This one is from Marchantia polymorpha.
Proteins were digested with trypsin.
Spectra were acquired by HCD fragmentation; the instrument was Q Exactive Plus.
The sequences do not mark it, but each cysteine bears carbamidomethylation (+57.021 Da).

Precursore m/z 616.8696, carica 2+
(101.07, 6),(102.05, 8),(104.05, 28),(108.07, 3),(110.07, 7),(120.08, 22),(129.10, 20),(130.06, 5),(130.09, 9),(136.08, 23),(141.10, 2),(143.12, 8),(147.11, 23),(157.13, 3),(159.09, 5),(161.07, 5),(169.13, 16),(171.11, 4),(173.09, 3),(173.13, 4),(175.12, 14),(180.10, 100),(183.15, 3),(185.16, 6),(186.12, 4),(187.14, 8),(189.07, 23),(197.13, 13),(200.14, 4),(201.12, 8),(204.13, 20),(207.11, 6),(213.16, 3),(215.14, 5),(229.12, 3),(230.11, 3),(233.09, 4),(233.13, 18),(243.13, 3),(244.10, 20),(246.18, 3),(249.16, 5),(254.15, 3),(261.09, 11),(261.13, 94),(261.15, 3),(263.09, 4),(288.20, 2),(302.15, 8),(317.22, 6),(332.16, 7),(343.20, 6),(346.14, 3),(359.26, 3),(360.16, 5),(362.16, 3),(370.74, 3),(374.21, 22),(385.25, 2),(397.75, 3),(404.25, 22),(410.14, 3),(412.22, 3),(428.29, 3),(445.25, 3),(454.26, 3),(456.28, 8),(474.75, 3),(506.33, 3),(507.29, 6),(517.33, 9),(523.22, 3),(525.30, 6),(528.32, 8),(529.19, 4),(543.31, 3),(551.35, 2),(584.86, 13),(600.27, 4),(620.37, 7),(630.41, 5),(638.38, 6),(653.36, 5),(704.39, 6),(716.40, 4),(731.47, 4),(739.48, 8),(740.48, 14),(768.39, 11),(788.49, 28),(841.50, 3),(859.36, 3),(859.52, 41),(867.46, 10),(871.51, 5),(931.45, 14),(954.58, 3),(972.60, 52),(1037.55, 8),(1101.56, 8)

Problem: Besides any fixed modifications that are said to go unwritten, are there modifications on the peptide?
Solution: Yes - oxidation on M2.

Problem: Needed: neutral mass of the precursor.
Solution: Result 1231.725 Da; calc: (m/z − 1.00728) × 2.

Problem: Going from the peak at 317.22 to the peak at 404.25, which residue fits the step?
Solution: For a gap of 87.03, the match is serine (S), with residue mass 87.03.

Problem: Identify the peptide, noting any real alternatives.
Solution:
1) IM[Oxidation]IAGTLISIGK	99%

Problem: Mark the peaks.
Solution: 104.05 (immonium M) | 129.10 (y1-18) | 130.09 (y1-17) | 147.11 (y1) | 186.12 (y2-18) | 197.13 (b2-64) | 204.13 (y2) | 230.11 (int AGT) | 233.13 (a2) | 261.13 (b2) | 317.22 (y3) | 332.16 (int M[Oxidation]IA) | 343.20 (int IAGT) | 374.21 (b3) | 404.25 (y4) | 445.25 (b4) | 517.33 (y5) | 584.86 (precursor-64^2) | 630.41 (y6) | 716.40 (b7) | 731.47 (y7) | 788.49 (y8) | 841.50 (y9-18) | 859.52 (y9) | 972.60 (y10)
Probable co-eluting peptide: MGLYDM[Oxidation]FLVK [z=2] - 189.07 (b2) | 246.18 (y2) | 302.15 (b3) | 359.26 (y3) | 506.33 (y4) | 653.36 (y5) | 768.39 (y6) | 931.45 (y7) | 1101.56 (y9)